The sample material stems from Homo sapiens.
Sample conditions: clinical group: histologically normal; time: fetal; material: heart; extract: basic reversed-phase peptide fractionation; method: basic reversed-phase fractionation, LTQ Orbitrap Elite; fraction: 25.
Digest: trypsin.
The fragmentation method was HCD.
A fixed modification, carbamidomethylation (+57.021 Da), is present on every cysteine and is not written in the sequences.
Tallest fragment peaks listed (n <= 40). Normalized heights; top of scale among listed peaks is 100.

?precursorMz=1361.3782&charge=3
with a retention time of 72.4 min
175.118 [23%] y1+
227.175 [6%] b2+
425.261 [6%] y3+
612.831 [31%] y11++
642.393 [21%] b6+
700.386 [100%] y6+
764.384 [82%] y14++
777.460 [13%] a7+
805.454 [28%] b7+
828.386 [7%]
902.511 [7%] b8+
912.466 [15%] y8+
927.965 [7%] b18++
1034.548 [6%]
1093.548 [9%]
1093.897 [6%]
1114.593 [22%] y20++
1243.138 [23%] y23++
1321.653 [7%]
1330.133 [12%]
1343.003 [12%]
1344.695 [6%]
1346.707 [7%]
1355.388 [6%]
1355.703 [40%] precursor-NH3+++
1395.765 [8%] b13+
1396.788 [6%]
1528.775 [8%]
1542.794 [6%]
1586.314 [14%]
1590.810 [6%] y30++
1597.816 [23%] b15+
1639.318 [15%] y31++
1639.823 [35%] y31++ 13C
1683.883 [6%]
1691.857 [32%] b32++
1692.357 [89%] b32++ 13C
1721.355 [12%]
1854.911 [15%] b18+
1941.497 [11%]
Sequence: LLASTRYPPPAVESDAADIVFLIDSSEGVRPDGFAHIR
Match probability: 0.90
Next best: -
Molecular formula: C183H285N49O57
Monoisotopic mass: 4081.0909 Da
Mass error: +5.4 ppm
Protein's organism: Homo sapiens
Precursor neutral mass: 4081.113 Da
Residues the ladder does not order: A3-R6, P9-E13, S14-D15, A16-D18, I19-D24, S25-E27, G28-R30, P31-D32, G33-A35, H36-I37